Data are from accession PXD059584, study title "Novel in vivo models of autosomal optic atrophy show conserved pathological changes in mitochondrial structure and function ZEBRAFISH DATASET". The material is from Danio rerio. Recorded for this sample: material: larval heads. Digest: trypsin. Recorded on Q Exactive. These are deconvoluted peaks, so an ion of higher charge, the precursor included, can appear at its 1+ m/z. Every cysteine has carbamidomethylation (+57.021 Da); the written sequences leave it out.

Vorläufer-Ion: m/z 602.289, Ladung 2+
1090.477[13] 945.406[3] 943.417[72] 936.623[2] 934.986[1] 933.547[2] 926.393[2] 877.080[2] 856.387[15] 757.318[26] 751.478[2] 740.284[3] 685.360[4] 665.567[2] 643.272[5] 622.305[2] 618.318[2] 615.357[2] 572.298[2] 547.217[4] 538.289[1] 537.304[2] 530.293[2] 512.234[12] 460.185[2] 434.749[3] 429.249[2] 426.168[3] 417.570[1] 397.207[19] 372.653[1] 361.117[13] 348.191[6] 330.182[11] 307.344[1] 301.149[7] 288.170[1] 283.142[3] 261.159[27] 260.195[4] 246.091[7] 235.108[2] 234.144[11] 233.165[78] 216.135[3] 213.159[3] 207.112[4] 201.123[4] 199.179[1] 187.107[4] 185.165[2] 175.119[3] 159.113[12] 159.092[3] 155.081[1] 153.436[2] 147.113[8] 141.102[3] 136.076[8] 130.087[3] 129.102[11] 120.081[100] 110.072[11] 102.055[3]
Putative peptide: LFSVNMDYSK
Conf.: almost certain, 99%
Modified residues: none
Chemical formula: C54H82N12O17S
Share of listed intensity explained: 86%
Bond coverage: 9 of 9
Source protein: Cytochrome c oxidase subunit NDUFA4 (ndufa4, Q6PBH5)
Organism: Danio rerio
Observed mass: 1202.563 Da
Fragment ions:
- 120.081: imm F
- 129.102: y1-H2O
- 130.087: y1-NH3
- 136.076: imm Y
- 147.113: y1
- 159.113: internal SV-CO
- 187.107: internal SV
- 207.112: internal FS-CO
- 216.135: y2-H2O
- 233.165: a2
- 234.144: y2
- 235.108: internal FS
- 246.091: internal NM
- 261.159: b2
- 283.142: internal SVN-H2O
- 301.149: internal SVN
- 330.182: b3-H2O
- 348.191: b3
- 361.117: internal NMD
- 397.207: y3
- 429.249: b4-H2O
- 460.185: internal VNMD
- 512.234: y4
- 643.272: y5
- 740.284: y6-NH3
- 757.318: y6
- 856.387: y7
- 926.393: y8-NH3
- 943.417: y8
- 1090.477: y9